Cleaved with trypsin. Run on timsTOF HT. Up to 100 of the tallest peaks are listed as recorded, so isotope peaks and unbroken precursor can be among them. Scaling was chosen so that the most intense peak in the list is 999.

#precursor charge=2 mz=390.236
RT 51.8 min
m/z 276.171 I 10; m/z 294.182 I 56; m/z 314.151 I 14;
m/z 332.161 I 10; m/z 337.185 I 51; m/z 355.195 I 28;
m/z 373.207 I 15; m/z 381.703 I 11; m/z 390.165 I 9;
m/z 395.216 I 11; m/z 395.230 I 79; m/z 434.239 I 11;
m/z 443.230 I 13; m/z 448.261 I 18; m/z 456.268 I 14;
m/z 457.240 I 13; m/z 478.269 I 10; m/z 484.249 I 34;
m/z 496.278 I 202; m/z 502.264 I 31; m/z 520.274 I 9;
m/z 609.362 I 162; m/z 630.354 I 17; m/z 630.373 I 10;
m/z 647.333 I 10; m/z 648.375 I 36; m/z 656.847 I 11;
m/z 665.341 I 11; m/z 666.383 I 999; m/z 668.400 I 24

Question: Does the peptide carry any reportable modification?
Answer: None to report.

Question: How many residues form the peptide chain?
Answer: Peptide length = 7 residues.

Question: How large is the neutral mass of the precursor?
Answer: The m/z less the proton mass (1.00728), all multiplied by 2, is 778.457 Da.

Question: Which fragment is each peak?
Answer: 276.171 is y2-H2O | 294.182 is y2 | 373.207 is internal GITT | 395.230 is y3 | 478.269 is y4-H2O | 496.278 is y4 | 609.362 is y5 | 648.375 is y6-H2O | 666.383 is y6

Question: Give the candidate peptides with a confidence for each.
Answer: IGITTFK
Conf.: 0.99

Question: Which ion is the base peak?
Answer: The ion observed at m/z 666.383 is y6. It represents the last 6 residues (GITTFK), charge 1+.

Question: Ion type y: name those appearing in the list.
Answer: y2, y3, y4, y5 and y6.